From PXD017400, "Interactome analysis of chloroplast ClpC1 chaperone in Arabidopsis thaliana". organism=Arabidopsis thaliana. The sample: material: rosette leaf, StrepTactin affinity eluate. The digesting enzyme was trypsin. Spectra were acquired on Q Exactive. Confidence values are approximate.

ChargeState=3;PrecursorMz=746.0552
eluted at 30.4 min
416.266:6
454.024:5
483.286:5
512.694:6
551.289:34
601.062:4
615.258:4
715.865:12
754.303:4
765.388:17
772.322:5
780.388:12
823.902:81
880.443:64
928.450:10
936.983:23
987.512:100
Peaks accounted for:
m/z 416.266: y4+
m/z 551.289: y10++
m/z 715.865: y13++
m/z 780.388: y14++
m/z 823.902: y15++
m/z 880.443: y16++
m/z 936.983: y17++
m/z 987.512: y18++
Putative IDs:
- YVTLLSETLDGLEDRDAVAR	90%
Mods: none; Elemental formula: C96H158N26O35; Calculated mass: 2235.1383 Da; Precursor mass error: +2.4 ppm; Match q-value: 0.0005; Observed mass: 2235.144 Da